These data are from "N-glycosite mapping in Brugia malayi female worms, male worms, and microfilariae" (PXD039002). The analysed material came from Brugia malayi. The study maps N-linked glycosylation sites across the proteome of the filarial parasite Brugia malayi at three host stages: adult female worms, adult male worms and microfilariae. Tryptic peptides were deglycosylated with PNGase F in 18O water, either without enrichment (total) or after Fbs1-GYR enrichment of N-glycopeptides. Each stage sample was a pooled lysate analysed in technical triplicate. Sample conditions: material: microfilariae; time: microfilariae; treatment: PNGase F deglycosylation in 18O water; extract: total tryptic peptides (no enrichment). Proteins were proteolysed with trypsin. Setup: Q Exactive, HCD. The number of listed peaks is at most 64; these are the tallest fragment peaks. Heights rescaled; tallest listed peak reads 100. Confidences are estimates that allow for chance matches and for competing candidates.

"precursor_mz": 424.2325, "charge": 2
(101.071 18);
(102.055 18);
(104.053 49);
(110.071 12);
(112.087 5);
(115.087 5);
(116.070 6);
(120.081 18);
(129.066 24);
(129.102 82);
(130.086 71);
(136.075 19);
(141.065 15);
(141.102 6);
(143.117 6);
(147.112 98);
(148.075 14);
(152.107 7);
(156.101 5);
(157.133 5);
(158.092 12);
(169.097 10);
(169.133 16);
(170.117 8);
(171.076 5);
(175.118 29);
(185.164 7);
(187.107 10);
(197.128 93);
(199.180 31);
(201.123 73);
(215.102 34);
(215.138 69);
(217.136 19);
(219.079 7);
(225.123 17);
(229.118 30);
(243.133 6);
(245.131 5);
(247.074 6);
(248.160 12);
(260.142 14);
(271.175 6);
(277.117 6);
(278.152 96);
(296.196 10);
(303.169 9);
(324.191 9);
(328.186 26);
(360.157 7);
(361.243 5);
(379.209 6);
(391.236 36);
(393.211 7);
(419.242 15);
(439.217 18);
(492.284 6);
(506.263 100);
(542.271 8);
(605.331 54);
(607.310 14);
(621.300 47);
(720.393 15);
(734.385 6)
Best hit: ELVDIMK
Conf.: very high, 99%
Modified residues: none | Molecular formula: C37H66N8O12S | Calculated monoisotopic mass: 846.4521 Da | Error: -1.9 ppm | Share of listed intensity explained: 63% | Backbone bonds with an ion: 5 of 6 | Residues the ladder does not order: E1-L2
Peak assignments:
102.055	a1
104.053	imm M
129.102	y1-18
130.086	y1-17
147.112	y1
187.107	internal VD-28
201.123	internal DI-28
215.102	internal VD
215.138	a2
217.136	internal IM-28
225.123	b2-18
229.118	internal DI
243.133	b2
245.131	internal IM
260.142	y2-18
278.152	y2
303.169	y5(2+)
324.191	b3-18
328.186	internal LVD
360.157	internal DIM
391.236	y3
439.217	b4-18
506.263	y4
605.331	y5